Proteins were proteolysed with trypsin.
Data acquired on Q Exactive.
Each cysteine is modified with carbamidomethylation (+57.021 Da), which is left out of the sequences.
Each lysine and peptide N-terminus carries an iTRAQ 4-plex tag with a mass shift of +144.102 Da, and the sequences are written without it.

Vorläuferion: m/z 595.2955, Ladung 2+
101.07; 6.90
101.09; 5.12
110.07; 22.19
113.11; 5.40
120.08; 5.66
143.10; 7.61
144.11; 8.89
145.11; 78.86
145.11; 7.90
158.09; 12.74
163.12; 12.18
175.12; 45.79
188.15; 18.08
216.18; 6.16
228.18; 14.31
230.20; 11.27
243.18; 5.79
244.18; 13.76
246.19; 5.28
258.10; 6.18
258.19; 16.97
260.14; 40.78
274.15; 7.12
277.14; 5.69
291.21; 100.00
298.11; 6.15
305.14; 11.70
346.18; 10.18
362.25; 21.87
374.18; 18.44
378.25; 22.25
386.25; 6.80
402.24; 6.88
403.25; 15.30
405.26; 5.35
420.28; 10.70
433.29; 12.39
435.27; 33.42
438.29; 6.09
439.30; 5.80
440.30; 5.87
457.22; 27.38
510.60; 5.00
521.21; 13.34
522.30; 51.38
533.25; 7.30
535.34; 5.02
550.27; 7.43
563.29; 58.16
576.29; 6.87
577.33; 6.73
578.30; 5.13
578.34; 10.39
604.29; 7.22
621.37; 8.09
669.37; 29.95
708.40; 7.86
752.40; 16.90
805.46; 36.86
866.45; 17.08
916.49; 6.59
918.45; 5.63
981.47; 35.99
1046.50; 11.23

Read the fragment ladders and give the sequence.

For the precursor at m/z 595.2955 in charge state 2+, the neutral mass is 1188.576 Da.

The y ladder begins at 19.018 (water plus a proton) and is read from the C-terminus:
y1 291.21: +272.19 = K(+144.10)
y2 378.25: +87.04 = S
y3 435.27: +57.02 = G
y4 522.30: +87.03 = S
y5 669.37: +147.07 = F
Gap from the last y ion to MH+: 520.21 = residues left unassigned

Reading the b ions from the N-terminus, with a proton (1.007) as the start:
b1 260.14: +259.13 = D with the terminal +144.10
b2 374.18: +114.04 = N
b3 521.21: +147.03 = M(+15.99)

Answer: the peptide is DNM[Oxidation]FSGSK, with calculated mass 1188.569 Da.

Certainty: fairly high
Ions assigned:
mz,ion
120.08,F immonium
145.11,intact tag
260.14,b1
291.21,y1
346.18,a2
374.18,b2
378.25,y2
435.27,y3
457.22,y7-NH3(2+)
521.21,b3
522.30,y4
563.29,parent-CH4SO(2+)
604.29,b4-CH4SO
669.37,y5
752.40,y6-CH4SO
866.45,y7-CH4SO